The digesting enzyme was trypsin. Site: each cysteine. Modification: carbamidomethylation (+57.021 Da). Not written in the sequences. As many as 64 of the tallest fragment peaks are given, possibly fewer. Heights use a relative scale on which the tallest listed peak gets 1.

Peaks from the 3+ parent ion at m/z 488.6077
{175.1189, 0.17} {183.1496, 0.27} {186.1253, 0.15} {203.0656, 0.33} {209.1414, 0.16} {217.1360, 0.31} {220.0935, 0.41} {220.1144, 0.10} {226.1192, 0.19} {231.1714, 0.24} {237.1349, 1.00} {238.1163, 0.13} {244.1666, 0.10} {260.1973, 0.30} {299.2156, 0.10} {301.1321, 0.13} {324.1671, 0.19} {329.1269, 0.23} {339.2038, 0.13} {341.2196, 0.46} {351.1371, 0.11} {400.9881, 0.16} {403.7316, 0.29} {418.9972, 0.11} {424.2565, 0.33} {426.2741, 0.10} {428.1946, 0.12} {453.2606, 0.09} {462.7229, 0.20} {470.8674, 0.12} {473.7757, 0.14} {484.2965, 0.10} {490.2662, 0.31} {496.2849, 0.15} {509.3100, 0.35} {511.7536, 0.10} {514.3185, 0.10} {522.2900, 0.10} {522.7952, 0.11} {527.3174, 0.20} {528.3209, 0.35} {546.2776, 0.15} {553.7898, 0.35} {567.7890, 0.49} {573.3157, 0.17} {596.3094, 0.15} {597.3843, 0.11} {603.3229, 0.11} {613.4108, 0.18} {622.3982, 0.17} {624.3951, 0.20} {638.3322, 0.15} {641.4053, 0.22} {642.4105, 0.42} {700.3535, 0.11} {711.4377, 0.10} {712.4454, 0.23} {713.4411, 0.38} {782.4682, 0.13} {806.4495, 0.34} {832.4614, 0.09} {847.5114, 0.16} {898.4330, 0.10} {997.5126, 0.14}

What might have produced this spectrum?
VHSSGKPIPACVVL
Confidence in the match: firm

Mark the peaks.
{"237.1349": "b2", "567.7890": "b11 2+", "806.4495": "b8", "490.2662": "y4", "403.7316": "b8 2+", "231.1714": "y2", "329.1269": "internal PAC", "527.3174": "y10 2+", "324.1671": "b3", "209.1414": "a2", "596.3094": "b6", "638.3322": "internal PIPACV", "428.1946": "internal PACV"}

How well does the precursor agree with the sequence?
The error is +3.2 ppm relative to the theoretical m/z of 488.6061.

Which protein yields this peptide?
A-kinase anchor protein 4 (AKAP4, A0A8U0MUB6, Mustela putorius), residues 345 to 358.